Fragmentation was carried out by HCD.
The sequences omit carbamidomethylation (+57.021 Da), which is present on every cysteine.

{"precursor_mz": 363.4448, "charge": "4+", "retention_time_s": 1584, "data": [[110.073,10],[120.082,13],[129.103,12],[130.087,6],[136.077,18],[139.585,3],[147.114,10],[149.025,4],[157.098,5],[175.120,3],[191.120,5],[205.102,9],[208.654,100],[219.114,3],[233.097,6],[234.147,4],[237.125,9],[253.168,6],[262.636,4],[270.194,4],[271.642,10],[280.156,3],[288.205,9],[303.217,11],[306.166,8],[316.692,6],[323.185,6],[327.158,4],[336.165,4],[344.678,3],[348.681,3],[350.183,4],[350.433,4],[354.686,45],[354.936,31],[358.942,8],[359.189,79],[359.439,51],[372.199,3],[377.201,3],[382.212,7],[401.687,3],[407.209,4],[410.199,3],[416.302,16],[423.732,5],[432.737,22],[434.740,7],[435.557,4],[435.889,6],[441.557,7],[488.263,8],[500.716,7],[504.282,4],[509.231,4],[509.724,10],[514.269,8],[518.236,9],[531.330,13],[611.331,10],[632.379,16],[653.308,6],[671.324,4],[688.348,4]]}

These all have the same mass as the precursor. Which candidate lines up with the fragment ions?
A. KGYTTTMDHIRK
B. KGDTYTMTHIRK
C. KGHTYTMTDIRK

Candidate C. Count the b and y ions that match: 7 for A, 7 for B and 17 for C.

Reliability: confident
Fragment matches: {"imm H": 110.073, "y1-H2O": 129.103, "y1-NH3": 130.087, "imm Y": 136.077, "y1": 147.114, "TM-CO internal": 205.102, "y3++": 208.654, "TM internal": 233.097, "IR internal": 270.194, "y2": 303.217, "y5++": 316.692, "b3": 323.185, "b6-NH3++": 336.165, "b6++": 344.678, "prec-H2O++++": 358.942, "prec-NH3++++": 359.189, "prec-NH3++++ isotope": 359.439, "y6++": 382.212, "b7-NH3++": 401.687, "b4-NH3": 407.209, "b7++": 410.199, "y3": 416.302, "y7-H2O++": 423.732, "y7++": 432.737, "b11+++": 435.557, "b11+++ isotope": 435.889, "y11+++": 441.557, "b9-H2O++": 509.231, "b9-NH3++": 509.724, "y8++": 514.269, "b9++": 518.236, "y4": 531.330, "y5": 632.379, "b6-NH3": 671.324, "b6": 688.348}